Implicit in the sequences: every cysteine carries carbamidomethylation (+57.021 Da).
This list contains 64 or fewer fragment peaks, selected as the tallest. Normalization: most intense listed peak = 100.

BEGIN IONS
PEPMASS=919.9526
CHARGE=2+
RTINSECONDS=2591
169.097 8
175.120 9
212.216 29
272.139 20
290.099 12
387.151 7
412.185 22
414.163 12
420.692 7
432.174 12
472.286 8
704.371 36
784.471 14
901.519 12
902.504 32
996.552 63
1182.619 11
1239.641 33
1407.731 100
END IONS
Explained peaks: 175.120 [y1 +R], 472.286 [y4 +SLP], 784.471 [y7 +NVV], 996.552 [y9 +PD], 1182.619 [y11 +GE], 1239.641 [y12 +G], 1407.731 [y14 +PA], 704.371 [y14 2+], 290.099 [b3 +SSD], 432.174 [b5 +AA], 414.163 [b5-H2O], 169.097 [internal AP], 412.185 [internal PAGGE]
Candidate: SSDAAPAGGEPDNVVSLPR (confidence 0.90)
Chemical formula: C76H123N23O30
Theoretical neutral mass: 1837.8806 Da
Precursor error: +5.4 ppm
Matched intensity: 76%
Cleavages seen: 8 of 18

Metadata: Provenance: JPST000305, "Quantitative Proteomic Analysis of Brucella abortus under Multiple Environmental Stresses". Material from Brucella abortus was analysed. Experimental condition: strain: 104-M; material: cells. The protease used was trypsin. Acquired on Q Exactive.